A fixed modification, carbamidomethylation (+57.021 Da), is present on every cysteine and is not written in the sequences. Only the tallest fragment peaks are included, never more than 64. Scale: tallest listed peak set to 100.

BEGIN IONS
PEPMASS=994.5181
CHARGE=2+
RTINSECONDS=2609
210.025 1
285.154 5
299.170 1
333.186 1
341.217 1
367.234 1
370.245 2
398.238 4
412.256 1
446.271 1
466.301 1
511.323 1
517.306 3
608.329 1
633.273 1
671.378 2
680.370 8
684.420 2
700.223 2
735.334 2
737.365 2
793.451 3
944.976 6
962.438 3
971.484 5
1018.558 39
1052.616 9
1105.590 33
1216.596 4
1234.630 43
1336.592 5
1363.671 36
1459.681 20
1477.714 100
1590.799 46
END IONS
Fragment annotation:
y3 +TGR 333.19
y4 +L 446.27
y5 +A 517.31
y6 +Y 680.37
y7 +I 793.45
y9 +PQ 1018.56
y10 +S 1105.59
y11 +E 1234.63
y12 +E 1363.67
y13 +N 1477.71
y14 +L 1590.80
y17 2+ +ANL 944.98
b3 +VAN 285.15
b4 +L 398.24
b5 +L 511.32
b6-NH3 608.33
a4 370.25
int ANL 299.17
int NLL 341.22
Possible identities:
#1 VANLLNEESPQIYALTGR (99%)
Mods: none
Formula: C87H142N24O29
Calculated monoisotopic mass: 1987.0375 Da
Bonds covered: 13 of 17
Order not shown by the fragments: A2-N3, P10-Q11, T16-R18

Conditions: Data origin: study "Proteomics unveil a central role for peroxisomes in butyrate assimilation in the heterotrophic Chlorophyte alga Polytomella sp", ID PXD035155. The sample was prepared from Polytomella sp. SAG 198.80. Experimental condition: strain: SAG 198.80; material: cells; medium: HAP medium with acetate (1 gC/L); time: exponential growth phase. Protease: trypsin. The mass spectrometer was Q Exactive HF.